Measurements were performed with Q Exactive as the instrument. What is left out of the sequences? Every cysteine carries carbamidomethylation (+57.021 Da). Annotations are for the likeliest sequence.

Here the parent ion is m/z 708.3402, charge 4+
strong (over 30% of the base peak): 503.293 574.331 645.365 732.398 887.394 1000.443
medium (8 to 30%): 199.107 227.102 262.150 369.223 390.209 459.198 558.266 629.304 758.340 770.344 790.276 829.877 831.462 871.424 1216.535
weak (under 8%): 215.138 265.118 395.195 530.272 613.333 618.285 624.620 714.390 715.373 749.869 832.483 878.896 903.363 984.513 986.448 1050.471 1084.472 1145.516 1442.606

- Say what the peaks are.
  - 199.107: internal PE-CO
- 227.102: internal PE
- 262.150: y2
- 390.209: y3
- 459.198: b4
- 503.293: y4
- 530.272: a5
- 558.266: b5
- 574.331: y5
- 629.304: b6
- 645.365: y6
- 714.390: y7-H2O
- 715.373: y7-NH3
- 732.398: y7
- 749.869: b14++
- 758.340: b7
- 829.877: b15++
- 831.462: y8
- 871.424: b8
- 887.394: b16++
- 984.513: b9
- 1000.443: b18++

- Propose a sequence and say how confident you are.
  SFSHVAELLADRGDCDPEVSAALQSR [99%]

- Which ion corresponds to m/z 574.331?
  Assignment for m/z 574.331: y5, i.e. the last 5 residues (ALQSR), charge 1+.

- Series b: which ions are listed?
  b4, b5, b6, b7, b8, b9, b14, b15, b16 and b18.

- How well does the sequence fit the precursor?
  Taking 708.3411 as the calculated m/z, the error equals -1.2 ppm.